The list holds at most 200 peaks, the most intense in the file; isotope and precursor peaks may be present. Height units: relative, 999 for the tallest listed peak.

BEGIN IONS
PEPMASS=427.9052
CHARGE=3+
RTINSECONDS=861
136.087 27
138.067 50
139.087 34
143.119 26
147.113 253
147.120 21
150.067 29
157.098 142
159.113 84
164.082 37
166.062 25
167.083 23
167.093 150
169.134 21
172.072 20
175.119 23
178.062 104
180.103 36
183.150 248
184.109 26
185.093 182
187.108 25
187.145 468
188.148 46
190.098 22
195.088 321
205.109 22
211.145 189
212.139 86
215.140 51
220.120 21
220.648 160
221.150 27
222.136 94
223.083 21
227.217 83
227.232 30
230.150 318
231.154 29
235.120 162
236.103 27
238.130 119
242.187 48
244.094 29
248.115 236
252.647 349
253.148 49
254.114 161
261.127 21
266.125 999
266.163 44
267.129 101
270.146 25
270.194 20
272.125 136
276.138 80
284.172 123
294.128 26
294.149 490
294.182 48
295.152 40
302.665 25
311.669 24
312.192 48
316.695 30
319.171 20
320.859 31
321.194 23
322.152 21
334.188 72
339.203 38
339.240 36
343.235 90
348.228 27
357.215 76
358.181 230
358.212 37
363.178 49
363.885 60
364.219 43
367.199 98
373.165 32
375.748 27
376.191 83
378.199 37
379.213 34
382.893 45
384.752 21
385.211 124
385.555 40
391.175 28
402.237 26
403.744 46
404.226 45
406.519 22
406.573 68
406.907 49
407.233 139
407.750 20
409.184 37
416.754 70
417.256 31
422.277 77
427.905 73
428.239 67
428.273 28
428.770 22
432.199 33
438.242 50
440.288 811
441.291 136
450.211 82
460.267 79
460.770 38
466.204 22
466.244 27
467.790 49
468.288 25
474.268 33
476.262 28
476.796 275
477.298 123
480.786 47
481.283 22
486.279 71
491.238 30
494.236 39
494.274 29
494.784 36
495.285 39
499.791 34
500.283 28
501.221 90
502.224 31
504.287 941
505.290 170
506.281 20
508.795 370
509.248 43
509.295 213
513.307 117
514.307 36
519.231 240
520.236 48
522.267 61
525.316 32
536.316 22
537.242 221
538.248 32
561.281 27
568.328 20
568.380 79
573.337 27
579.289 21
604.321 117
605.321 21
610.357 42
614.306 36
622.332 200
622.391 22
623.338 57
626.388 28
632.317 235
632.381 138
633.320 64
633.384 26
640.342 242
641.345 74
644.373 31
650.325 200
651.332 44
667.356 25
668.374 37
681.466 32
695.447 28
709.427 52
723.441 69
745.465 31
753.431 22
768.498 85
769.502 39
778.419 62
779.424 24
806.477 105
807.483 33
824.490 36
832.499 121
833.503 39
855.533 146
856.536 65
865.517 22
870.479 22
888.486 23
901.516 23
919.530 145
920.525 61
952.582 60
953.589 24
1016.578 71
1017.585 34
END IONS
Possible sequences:
1. AGHPSSLKPIM[Oxidation]K (very high)
Mods: oxidation on M11; Elemental formula: C56H96N16O16S; Calculated monoisotopic mass: 1280.6911 Da; Mass error: +2.1 ppm; Intensity explained: 73%; Neutral mass: 1280.694 Da; Cleavage: one end was not made by the enzyme; Order not shown by the fragments: G2-H3
Ion assignments: 147.113 y1; 157.098 int. PS-CO; 167.083 int. PS-H2O; 167.093 int. GH-CO; 183.150 int. PI-CO; 185.093 int. PS; 195.088 int. GH; 211.145 int. PI; 220.648 y4-CH4SO++; 221.150 y4-CH4SO++ M+1; 230.150 y2-CH4SO; 231.154 y2-CH4SO M+1; 235.120 int. HP; 238.130 a3; 242.187 int. LK; 248.115 b3-H2O; 252.647 y4++; 253.148 y4++ M+1; 254.114 int. PSS-H2O; 261.127 int. IM[Oxidation]; 266.125 b3; 267.129 b3 M+1; 272.125 int. PSS; 276.138 y2-H2O; 294.149 y2; 295.152 y2 M+1; 316.695 y5++; 322.152 int. HPS; 339.240 int. LKP; 343.235 y3-CH4SO; 358.181 int. PIM[Oxidation]; 363.178 b4; 384.752 y7-CH4SO++; 385.211 int. PSSL; 404.226 y11+++; 406.573 precursor-CH4SO+++; 406.907 precursor-CH4SO+++ M+1; 407.233 y3; 407.750 y7-H2O++; 409.184 int. HPSS; 416.754 y7++; 417.256 y7++ M+1; 427.905 precursor+++; 428.239 precursor+++ M+1; 428.273 y8-CH4SO++; 428.770 y8-CH4SO++ M+1; 432.199 b5-H2O; 438.242 b9++; 440.288 y4-CH4SO; 441.291 y4-CH4SO M+1; 450.211 b5; 460.267 y8++; 460.770 y8++ M+1; 476.796 y9-CH4SO++; 477.298 y9-CH4SO++ M+1; 486.279 y4-H2O; 494.784 b10++; 495.285 b10++ M+1; 499.791 y9-H2O++; 500.283 y9-NH3++; 504.287 y4; 505.290 y4 M+1; 508.795 y9++; 509.248 a6; 509.295 y9++ M+1; 513.307 int. PSSLK; 514.307 int. PSSLK M+1; 519.231 b6-H2O; 520.236 b6-H2O M+1; 537.242 b6; 538.248 b6 M+1; 568.380 y5-CH4SO; 610.357 int. PSSLKP; 622.332 a7; 623.338 a7 M+1; 632.317 b7-H2O; 632.381 y5; 633.320 b7-H2O M+1; 633.384 y5 M+1; 650.325 b7; 651.332 b7 M+1; 681.466 y6-CH4SO; 745.465 y6; 768.498 y7-CH4SO; 769.502 y7-CH4SO M+1; 778.419 b8; 779.424 b8 M+1; 832.499 y7; 833.503 y7 M+1; 855.533 y8-CH4SO; 856.536 y8-CH4SO M+1; 901.516 y8-H2O; 919.530 y8; 920.525 y8 M+1; 952.582 y9-CH4SO; 953.589 y9-CH4SO M+1; 1016.578 y9; 1017.585 y9 M+1

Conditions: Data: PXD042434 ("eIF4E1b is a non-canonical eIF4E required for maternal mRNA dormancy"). The sample is from Danio rerio. The protease here was trypsin. Fragmented by HCD.